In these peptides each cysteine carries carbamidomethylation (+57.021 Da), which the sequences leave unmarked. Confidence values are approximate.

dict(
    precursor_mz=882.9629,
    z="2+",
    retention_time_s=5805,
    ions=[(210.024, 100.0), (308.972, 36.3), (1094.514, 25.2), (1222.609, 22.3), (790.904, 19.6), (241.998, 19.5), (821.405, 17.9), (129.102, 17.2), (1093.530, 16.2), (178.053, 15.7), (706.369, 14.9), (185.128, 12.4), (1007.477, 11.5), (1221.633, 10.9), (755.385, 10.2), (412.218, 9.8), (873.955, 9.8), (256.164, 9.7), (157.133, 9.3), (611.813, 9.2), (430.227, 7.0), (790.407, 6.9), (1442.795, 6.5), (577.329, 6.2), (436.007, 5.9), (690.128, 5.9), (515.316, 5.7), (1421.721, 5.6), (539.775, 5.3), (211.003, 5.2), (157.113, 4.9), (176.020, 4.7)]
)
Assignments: 157.133 -> a2; 185.128 -> b2; 256.164 -> b3; 412.218 -> b5-H2O; 430.227 -> b5; 577.329 -> y5; 611.813 -> y10 2+; 706.369 -> y6; 755.385 -> y13 2+; 790.904 -> y14 2+; 821.405 -> y7; 873.955 -> prec-H2O 2+; 1007.477 -> y8; 1094.514 -> y9; 1222.609 -> y10
Likeliest peptide: AIASSLKSWN[Deamidated]ETLTSR (very high)
Mods: deamidation on N10 | Chemical formula: C76H125N21O27 | Calculated mass: 1763.9054 Da | Share of listed intensity explained: 42% | Bonds covered: 9 of 15 | Order not fixed by the main ion series: A1-I2, T12-R16

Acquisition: Species listed for the study: Homo sapiens and Mus musculus. The peptides come from proteins digested with trypsin. Acquisition instrument: Q Exactive.